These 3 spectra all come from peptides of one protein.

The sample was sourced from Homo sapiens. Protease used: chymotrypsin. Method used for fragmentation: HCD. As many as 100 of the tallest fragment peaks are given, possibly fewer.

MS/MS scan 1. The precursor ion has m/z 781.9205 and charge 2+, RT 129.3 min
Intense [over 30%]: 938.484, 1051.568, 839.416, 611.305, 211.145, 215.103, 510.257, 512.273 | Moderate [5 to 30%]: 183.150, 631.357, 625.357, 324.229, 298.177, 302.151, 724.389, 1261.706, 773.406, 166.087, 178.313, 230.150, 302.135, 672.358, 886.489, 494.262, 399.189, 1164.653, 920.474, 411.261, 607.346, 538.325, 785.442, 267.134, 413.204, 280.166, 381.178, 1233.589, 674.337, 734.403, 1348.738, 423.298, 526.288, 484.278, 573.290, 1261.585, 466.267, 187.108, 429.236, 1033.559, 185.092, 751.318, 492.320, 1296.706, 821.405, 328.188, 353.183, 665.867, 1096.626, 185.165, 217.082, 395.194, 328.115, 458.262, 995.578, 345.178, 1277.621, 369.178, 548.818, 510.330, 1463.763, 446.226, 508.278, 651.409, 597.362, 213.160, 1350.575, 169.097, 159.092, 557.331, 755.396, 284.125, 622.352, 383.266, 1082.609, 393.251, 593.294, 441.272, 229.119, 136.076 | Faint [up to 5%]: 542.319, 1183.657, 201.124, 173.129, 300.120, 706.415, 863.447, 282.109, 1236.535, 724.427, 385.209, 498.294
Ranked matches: {"VDSPIIVDITKDTF": "99%"}
What each peak is:
166.09  y1+
267.13  y2+
510.26  y4+
611.31  y5+
724.39  y6+
839.42  y7+
938.48  y8+
1051.57  y9+
526.29  y9++
1164.65  y10+
1261.71  y11+
631.36  y11++
1348.74  y12+
1463.76  y13+
215.10  b2+
302.14  b3+
399.19  b4+
512.27  b5+
625.36  b6+
724.43  b7+
1296.71  b12+
593.29  y5-H2O+
821.41  y7-H2O+
920.47  y8-H2O+
1033.56  y9-H2O+
622.35  y11-H2O++
665.87  y12-H2O++
284.13  b3-H2O+
381.18  b4-H2O+
494.26  b5-H2O+
607.35  b6-H2O+
706.42  b7-H2O+
187.11  a2+
484.28  a5+
597.36  a6+
773.41  p-NH3++
183.15  internal-PI-CO
185.09  internal-SP
185.17  internal-IV-CO
201.12  internal-DI-CO
211.15  internal-PI
213.16  internal-IV
217.08  internal-DT
229.12  internal-DI
230.15  internal-TK
280.17  internal-SPI-H2O
282.11  internal-DSP-H2O
298.18  internal-SPI
300.12  internal-DSP
324.23  internal-PII
328.19  internal-IVD
345.18  internal-TKD
411.26  internal-SPII
413.20  internal-DSPI
423.30  internal-PIIV
429.24  internal-VDIT
441.27  internal-IIVD
446.23  internal-TKDT
458.26  internal-DITK
538.33  internal-PIIVD
651.41  internal-PIIVDI

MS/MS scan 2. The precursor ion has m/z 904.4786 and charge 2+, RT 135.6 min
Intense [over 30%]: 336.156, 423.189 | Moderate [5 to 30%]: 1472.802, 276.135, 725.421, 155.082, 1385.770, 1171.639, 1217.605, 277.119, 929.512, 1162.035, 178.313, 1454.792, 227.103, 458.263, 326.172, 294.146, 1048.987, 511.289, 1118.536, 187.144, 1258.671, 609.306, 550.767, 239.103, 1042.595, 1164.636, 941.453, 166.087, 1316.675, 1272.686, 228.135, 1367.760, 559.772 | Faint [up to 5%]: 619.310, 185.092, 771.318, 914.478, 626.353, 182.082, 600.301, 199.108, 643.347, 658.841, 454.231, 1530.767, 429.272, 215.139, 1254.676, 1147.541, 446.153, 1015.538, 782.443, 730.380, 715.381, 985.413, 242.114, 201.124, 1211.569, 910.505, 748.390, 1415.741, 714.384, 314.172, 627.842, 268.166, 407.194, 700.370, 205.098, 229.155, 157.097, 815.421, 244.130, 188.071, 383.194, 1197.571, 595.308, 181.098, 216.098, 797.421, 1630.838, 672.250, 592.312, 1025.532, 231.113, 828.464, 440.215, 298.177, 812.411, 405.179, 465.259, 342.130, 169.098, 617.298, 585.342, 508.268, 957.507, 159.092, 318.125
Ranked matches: {"TIKDPAVGFLETISPGY": "99%"}
What each peak is:
182.08  y1+
239.10  y2+
336.16  y3+
423.19  y4+
797.42  y15++
215.14  b2+
458.26  b4+
626.35  b6+
725.42  b7+
782.44  b8+
929.51  b9+
465.26  b9++
1042.60  b10+
1171.64  b11+
1272.69  b12+
1385.77  b13+
1472.80  b14+
405.18  y4-H2O+
619.31  y6-H2O+
1254.68  b12-H2O+
627.84  b12-H2O++
1367.76  b13-H2O+
1454.79  b14-H2O+
187.14  a2+
155.08  internal-PG
157.10  internal-VG
169.10  internal-PA
185.09  internal-SP
201.12  internal-IS
205.10  internal-GF
228.14  internal-AVG
242.11  internal-SPG
244.13  internal-KD
268.17  internal-PAV
298.18  internal-ISP
383.19  internal-DPAV
585.34  internal-PAVGFL

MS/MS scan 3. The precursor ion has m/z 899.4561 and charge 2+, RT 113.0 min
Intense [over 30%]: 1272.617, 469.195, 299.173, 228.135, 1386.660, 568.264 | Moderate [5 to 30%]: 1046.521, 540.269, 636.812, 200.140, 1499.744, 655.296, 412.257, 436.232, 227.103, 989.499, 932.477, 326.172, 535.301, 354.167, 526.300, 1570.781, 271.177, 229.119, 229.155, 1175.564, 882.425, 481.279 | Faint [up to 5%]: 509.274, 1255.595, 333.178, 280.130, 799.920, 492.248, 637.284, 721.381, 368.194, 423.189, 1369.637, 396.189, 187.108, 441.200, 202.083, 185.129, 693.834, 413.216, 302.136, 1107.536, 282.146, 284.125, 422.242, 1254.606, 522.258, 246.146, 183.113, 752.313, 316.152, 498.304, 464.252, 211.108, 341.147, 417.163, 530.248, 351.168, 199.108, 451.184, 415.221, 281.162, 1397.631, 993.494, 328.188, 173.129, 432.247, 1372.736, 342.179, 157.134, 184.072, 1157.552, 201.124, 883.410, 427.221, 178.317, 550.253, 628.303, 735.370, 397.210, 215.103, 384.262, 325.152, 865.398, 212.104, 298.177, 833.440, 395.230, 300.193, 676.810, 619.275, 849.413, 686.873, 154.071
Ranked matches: {"NLALNPEGGPNWVRNF": "99%"}
What each peak is:
280.13  y2+
436.23  y3+
535.30  y4+
721.38  y5+
932.48  y7+
989.50  y8+
1046.52  y9+
1175.56  y10+
1272.62  y11+
636.81  y11++
1386.66  y12+
693.83  y12++
1499.74  y13+
1570.78  y14+
228.14  b2+
299.17  b3+
412.26  b4+
526.30  b5+
1157.55  y10-H2O+
1254.61  y11-H2O+
1255.60  y11-NH3+
628.30  y11-NH3++
1369.64  y12-NH3+
833.44  y15-H2O++
211.11  b2-NH3+
281.16  b3-H2O+
282.15  b3-NH3+
395.23  b4-NH3+
509.27  b5-NH3+
735.37  b7-NH3+
849.41  b9-NH3+
200.14  a2+
271.18  a3+
384.26  a4+
498.30  a5+
157.13  internal-LA-CO
185.13  internal-LA
199.11  internal-PE-CO
212.10  internal-NP
227.10  internal-PE
284.13  internal-PEG
341.15  internal-NPE

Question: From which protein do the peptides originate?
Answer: Lysosomal acid glucosylceramidase (GBA1, P04062).

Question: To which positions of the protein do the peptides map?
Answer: NLALNPEGGPNWVRNF (421-436), VDSPIIVDITKDTF (437-450), TIKDPAVGFLETISPGY (510-526).

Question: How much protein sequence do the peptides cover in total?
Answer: They cover 47 of 536 residues (9%).